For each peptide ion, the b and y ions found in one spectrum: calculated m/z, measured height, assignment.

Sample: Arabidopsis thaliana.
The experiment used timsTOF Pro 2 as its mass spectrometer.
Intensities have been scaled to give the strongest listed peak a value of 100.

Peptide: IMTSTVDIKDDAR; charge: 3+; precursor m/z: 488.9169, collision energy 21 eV
Mz = 466.246 intensity = 60 annotation = y8(2+), Mz = 604.305 intensity = 14 annotation = y5, Mz = 610.810 intensity = 58 annotation = y11(2+),
Mz = 676.330 intensity = 100 annotation = y12(2+), Mz = 717.389 intensity = 41 annotation = y6, Mz = 748.355 intensity = 49 annotation = b7,
Mz = 832.416 intensity = 34 annotation = y7, Mz = 931.484 intensity = 45 annotation = y8, Mz = 1032.532 intensity = 48 annotation = y9

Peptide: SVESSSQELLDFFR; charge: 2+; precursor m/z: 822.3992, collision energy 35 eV
Mz = 316.150 intensity = 53 annotation = b3, Mz = 403.182 intensity = 100 annotation = b4, Mz = 469.256 intensity = 93 annotation = y3,
Mz = 584.283 intensity = 94 annotation = y4, Mz = 697.367 intensity = 60 annotation = y5, Mz = 810.451 intensity = 79 annotation = y6,
Mz = 834.348 intensity = 15 annotation = b8, Mz = 939.493 intensity = 36 annotation = y7, Mz = 1060.516 intensity = 65 annotation = b10,
Mz = 1067.552 intensity = 49 annotation = y8, Mz = 1154.584 intensity = 38 annotation = y9, Mz = 1241.616 intensity = 24 annotation = y10,
Mz = 1328.648 intensity = 74 annotation = y11

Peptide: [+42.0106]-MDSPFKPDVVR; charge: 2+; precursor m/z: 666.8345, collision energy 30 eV
Mz = 376.117 intensity = 86 annotation = b3, Mz = 488.283 intensity = 61 annotation = y4, Mz = 585.336 intensity = 87 annotation = y5,
Mz = 713.430 intensity = 71 annotation = y6, Mz = 860.499 intensity = 100 annotation = y7, Mz = 957.552 intensity = 73 annotation = y8,
Mz = 1059.482 intensity = 8 annotation = b9, Mz = 1158.550 intensity = 33 annotation = b10

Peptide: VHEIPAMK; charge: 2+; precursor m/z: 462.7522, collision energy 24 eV
Mz = 349.190 intensity = 100 annotation = y3, Mz = 366.177 intensity = 97 annotation = b3, Mz = 446.243 intensity = 68 annotation = y4,
Mz = 479.261 intensity = 56 annotation = b4, Mz = 559.327 intensity = 60 annotation = y5, Mz = 576.314 intensity = 50 annotation = b5,
Mz = 688.370 intensity = 80 annotation = y6, Mz = 778.392 intensity = 73 annotation = b7, Mz = 825.429 intensity = 70 annotation = y7

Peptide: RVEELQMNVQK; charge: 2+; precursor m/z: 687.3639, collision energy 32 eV
Mz = 374.240 intensity = 81 annotation = y3, Mz = 385.219 intensity = 90 annotation = b3, Mz = 514.262 intensity = 74 annotation = b4,
Mz = 627.346 intensity = 65 annotation = b5, Mz = 747.382 intensity = 57 annotation = y6, Mz = 755.405 intensity = 82 annotation = b6,
Mz = 860.466 intensity = 64 annotation = y7, Mz = 886.445 intensity = 100 annotation = b7, Mz = 989.508 intensity = 99 annotation = y8,
Mz = 1000.488 intensity = 66 annotation = b8

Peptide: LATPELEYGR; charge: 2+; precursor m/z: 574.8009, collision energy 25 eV
Mz = 395.204 intensity = 87 annotation = y3, Mz = 524.246 intensity = 87 annotation = y4, Mz = 637.330 intensity = 38 annotation = y5,
Mz = 766.373 intensity = 66 annotation = y6, Mz = 863.426 intensity = 100 annotation = y7, Mz = 1035.510 intensity = 22 annotation = y9

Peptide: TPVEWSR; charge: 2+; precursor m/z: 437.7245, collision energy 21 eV
Mz = 427.219 intensity = 61 annotation = b4, Mz = 448.230 intensity = 27 annotation = y3, Mz = 577.273 intensity = 55 annotation = y4,
Mz = 676.341 intensity = 100 annotation = y5, Mz = 773.394 intensity = 53 annotation = y6